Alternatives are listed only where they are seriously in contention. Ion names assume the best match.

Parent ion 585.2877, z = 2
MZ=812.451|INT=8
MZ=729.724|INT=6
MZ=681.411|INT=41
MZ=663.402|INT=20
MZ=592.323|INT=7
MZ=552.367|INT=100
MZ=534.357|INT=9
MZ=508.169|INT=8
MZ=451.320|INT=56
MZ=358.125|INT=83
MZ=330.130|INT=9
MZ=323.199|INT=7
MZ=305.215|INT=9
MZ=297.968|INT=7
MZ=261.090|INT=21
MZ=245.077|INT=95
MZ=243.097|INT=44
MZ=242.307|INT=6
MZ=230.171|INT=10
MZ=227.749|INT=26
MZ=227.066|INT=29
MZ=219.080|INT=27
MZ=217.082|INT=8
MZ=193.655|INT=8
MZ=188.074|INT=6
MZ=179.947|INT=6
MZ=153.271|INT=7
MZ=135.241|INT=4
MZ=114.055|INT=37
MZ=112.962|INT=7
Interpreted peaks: y1 +K[TMTpro] 451.320, y2 +T 552.367, y3 +E 681.411, y4 +M 812.451, b1 +[Acetyl]-A 114.055, b2 +E 243.097, b3 +D 358.125, y2-H2O 534.357, y3-H2O 663.402, a3 330.130, internal ED-CO 217.082, internal ED-H2O 227.066, internal ED 245.077, internal ME 261.090, cleaved tag 305.215
Best match: [Acetyl]-AEDMETK[TMTpro] (prob. 0.99)
Molecular formula: C42[13C]7H81N9[15N]2O19S | Theoretical neutral mass: 1168.5606 Da | Explained intensity: 80% | Cleavages seen: 6 of 6 | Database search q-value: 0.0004 | From protein: Cytochrome c oxidase subunit 6B1 (COX6B1, P14854) | Protein positions: 2-8 | Taxon: Homo sapiens | Observed mass: 1168.561 Da | Order not shown by the fragments: none

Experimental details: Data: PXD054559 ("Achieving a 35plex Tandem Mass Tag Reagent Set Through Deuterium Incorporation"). Sample source (organism): Homo sapiens. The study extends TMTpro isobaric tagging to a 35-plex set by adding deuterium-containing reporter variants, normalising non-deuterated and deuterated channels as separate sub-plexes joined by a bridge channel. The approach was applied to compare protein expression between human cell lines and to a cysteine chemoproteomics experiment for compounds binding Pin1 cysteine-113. Experimental condition: material: cells. Enzyme: trypsin. Dissociation method: HCD.